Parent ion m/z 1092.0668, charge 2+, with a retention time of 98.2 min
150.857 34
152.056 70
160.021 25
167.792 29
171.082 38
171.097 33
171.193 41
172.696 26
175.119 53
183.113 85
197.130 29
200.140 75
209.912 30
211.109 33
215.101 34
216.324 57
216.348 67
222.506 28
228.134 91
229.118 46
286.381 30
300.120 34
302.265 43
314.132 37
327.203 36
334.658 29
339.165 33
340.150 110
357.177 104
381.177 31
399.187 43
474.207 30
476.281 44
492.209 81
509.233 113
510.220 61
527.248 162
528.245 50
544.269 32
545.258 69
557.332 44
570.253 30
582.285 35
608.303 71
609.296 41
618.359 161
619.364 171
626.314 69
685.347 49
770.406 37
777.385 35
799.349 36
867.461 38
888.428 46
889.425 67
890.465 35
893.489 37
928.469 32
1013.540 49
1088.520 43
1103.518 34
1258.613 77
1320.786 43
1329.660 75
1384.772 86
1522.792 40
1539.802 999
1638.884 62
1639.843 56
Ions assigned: 1539.802 y13, 527.248 b5-H2O, 340.150 b3-NH3, 357.177 b3, 228.134 b2, 1258.613 y10, 1329.660 y11, 200.140 a2, 545.258 b5, 626.314 b6-H2O, 1638.884 y14, 175.119 y1, 1013.540 y8, 229.118 int. VE, 476.281 y4, 770.406 y13++, 211.109 b2-NH3, 339.165 b3-H2O, 197.130 int. VP
Sequences that fit:
1. QVESTVPLANMFQYVSTLR, 0.99
Calculated monoisotopic mass: 2182.1092 Da
Mass error: +4.5 ppm
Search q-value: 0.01
Protein: Elongation factor G, mitochondrial (PEFG, D8LFY4)
Taxon: Ectocarpus siliculosus

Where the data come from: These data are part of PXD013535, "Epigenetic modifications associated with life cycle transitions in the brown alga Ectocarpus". The sample was taken from Ectocarpus siliculosus. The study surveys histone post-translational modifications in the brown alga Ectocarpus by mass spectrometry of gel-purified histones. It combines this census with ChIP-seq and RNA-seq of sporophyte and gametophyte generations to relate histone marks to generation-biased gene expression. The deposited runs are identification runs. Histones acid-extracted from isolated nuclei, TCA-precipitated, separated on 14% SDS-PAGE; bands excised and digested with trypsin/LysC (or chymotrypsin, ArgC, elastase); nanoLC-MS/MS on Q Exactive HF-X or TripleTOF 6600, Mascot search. Conditions of this sample: strain: Ec32; material: histones from isolated nuclei; extract: acid-extracted histones, SDS-PAGE gel band, protease digest. The sample was digested using trypsin. Instrument and fragmentation method: Q Exactive HF-X, HCD.